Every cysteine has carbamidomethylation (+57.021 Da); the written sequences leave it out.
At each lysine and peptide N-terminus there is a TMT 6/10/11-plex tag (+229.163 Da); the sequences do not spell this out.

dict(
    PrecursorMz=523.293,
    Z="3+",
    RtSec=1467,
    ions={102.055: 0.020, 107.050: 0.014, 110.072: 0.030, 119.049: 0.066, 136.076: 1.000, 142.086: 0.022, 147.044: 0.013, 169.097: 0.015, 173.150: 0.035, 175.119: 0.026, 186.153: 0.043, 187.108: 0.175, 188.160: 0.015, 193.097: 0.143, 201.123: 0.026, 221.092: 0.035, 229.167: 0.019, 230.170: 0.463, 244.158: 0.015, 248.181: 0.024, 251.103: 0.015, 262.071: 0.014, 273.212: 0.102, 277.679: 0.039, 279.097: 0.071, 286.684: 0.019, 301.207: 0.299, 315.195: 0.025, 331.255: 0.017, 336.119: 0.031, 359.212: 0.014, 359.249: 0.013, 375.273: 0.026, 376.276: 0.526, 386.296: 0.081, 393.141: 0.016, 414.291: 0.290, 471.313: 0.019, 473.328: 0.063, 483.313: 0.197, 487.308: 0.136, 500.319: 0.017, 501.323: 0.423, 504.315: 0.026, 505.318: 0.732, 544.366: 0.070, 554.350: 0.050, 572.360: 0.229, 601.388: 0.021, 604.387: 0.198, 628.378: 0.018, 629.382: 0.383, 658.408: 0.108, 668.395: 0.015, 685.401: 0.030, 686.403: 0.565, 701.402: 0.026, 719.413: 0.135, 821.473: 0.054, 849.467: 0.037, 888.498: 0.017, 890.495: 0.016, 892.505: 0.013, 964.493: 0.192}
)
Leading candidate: ALSAGGYDVEK
Estimated confidence: 99%
Other candidates: none close
Modified residues: only the fixed ones | Calculated mass: 1566.8659 Da | Bonds covered: 10 of 10
What each peak is: [(136.076, "immonium Y"), (505.318, "y_2"), (686.403, "b_6"), (376.276, "y_1"), (230.170, "tag ion"), (501.323, "b_3"), (629.382, "b_5"), (301.207, "b_1"), (414.291, "b_2"), (572.360, "b_4"), (604.387, "y_3"), (483.313, "b_3-H2O"), (964.493, "b_8"), (193.097, "internal-GY-CO"), (487.308, "y_2-H2O"), (719.413, "y_4"), (658.408, "a_6"), (273.212, "a_1"), (386.296, "a_2"), (279.097, "internal-YD"), (544.366, "a_4"), (473.328, "a_3"), (821.473, "a_7"), (554.350, "b_4-H2O"), (849.467, "b_7"), (221.092, "internal-GY"), (336.119, "internal-GYD"), (701.402, "y_4-H2O"), (201.123, "internal-LS"), (601.388, "a_5"), (102.055, "immonium E"), (393.141, "internal-GGYD"), (251.103, "internal-YD-CO"), (668.395, "b_6-H2O"), (244.158, "y_2-H2O^2+"), (359.249, "y_1-NH3")]

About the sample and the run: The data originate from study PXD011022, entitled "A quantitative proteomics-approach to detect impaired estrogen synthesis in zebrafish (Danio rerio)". Sample origin: Danio rerio. Recorded for this sample: material: testis; time: 21 days exposure. Protease for the digest: trypsin. Which instrument? Q Exactive.